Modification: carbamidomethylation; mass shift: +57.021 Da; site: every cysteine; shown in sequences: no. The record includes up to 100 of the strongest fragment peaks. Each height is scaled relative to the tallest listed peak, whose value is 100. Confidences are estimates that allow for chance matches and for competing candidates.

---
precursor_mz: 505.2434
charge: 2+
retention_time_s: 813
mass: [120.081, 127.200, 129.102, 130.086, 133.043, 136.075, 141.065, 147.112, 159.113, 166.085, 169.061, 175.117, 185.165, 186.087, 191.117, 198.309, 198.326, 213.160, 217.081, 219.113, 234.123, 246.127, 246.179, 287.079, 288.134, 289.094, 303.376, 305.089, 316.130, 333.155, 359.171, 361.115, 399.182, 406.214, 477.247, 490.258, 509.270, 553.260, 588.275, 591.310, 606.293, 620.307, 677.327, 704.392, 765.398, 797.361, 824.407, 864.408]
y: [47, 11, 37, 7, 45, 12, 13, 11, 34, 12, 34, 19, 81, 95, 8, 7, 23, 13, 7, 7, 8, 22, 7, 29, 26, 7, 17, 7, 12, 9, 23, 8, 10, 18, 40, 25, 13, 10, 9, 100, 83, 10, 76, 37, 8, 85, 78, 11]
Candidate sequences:
* ANFAEACVK | near certain, 99%
Molecular formula: C43H68N12O14S
Theoretical neutral mass: 1008.4699 Da
Precursor mass error: +2.4 ppm
From protein: Pyruvate carboxylase (PC, A0A2B4T180)
Residues: 137-145
Precursor neutral mass: 1008.472 Da
Peak identities: {"y1": 147.112, "y2": 246.179, "y3": 406.214, "y4": 477.247, "y5": 606.293, "y6": 677.327, "y7": 824.407, "b2": 186.087, "b3": 333.155, "y1-H2O": 129.102, "y1-NH3": 130.086, "y5-H2O": 588.275, "b2-NH3": 169.061, "b3-NH3": 316.130, "internal FA-CO": 191.117, "internal FA": 219.113, "internal EAC": 361.115, "F immonium": 120.081, "C(cam) immonium": 133.043}

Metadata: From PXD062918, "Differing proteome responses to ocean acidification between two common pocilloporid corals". The sample material stems from Stylophora pistillata. Tissue lysed in 5% SDS buffer with grinding and sonication, reduced (DTT), alkylated (IAA), ethanol-precipitated, digested with trypsin, C18 SPE desalted; label-free LC-MS/MS on Q Exactive HF (P. damicornis) and Orbitrap Fusion Lumos. Sample conditions: material: whole body tissue; treatment: seawater pCO2 ~480 ppm (control); time: 62 days; medium: seawater at 28 C; method: Q Exactive HF, label-free. Digestion was done with trypsin. Spectra were acquired by HCD fragmentation.